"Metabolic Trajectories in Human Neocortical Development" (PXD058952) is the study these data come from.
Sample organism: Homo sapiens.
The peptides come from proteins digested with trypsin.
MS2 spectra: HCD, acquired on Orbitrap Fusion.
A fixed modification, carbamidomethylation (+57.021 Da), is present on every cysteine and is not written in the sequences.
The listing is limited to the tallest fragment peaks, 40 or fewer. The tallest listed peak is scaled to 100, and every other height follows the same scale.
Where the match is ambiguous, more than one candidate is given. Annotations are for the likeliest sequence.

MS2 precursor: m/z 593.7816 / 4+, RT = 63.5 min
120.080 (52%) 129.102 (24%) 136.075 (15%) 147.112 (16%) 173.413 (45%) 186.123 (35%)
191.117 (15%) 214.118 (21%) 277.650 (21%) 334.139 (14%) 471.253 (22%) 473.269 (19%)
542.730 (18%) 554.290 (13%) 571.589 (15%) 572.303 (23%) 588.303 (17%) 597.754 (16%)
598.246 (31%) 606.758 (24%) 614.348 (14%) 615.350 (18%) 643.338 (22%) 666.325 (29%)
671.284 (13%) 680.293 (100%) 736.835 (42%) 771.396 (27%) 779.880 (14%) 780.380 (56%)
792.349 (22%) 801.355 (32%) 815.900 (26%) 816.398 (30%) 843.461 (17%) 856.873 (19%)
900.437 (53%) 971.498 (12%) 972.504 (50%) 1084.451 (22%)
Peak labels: 147.112 y1+ +K; 473.269 y5+; 588.303 y6+ +D; 1084.451 y10+; 542.730 y10++; 606.758 y11++ +Q; 680.293 y12++ +F; 736.835 y13++ +I; 801.355 y14++ +E; 471.253 b4+; 572.303 b5+ +T; 643.338 b6+ +A; 771.396 b7+ +Q; 900.437 b8+ +E; 129.102 y1-H2O+; 597.754 y11-H2O++; 598.246 y11-NH3++; 671.284 y12-H2O++; 792.349 y14-H2O++; 856.873 y15-NH3++; 554.290 b5-H2O+; 277.650 b5-H2O++; 120.080 imm F
Possible peptides: {"KDQVTAQEIFQDN[Deamidated]HEDGPTAK": 0.95}
Calculated mass: 2371.0928 Da
Protein match: X-ray repair cross-complementing protein 5 (XRCC5, P13010)
Taxon: Homo sapiens
Measured neutral mass: 2371.097 Da
Order not shown by the fragments: K1-V4, D12-E15, G17-A20